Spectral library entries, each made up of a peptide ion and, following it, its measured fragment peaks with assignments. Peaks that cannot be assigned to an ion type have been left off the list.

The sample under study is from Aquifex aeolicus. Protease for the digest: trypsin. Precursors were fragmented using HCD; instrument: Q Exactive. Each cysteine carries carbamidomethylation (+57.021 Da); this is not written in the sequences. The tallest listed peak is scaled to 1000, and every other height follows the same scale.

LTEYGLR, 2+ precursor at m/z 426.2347
-----
158.093   54 = y1-NH3
171.113   37 = internal-GL
175.119   265 = y1
187.144   375 = a2
197.129   383 = b2-H2O
203.103   79 = internal-TE-CO
213.087   44 = internal-TE-H2O
215.139   405 = b2
231.097   74 = internal-TE
271.177   33 = y2-NH3
288.203   34 = y2
326.170   67 = b3-H2O
328.198   58 = y3-NH3
345.224   234 = y3
491.265   41 = y4-NH3
508.289   605 = y4
619.323   121 = y5-H2O
637.331   1000 = y5
720.368   71 = y6-H2O
738.378   904 = y6
-----
Reliability: high, 99%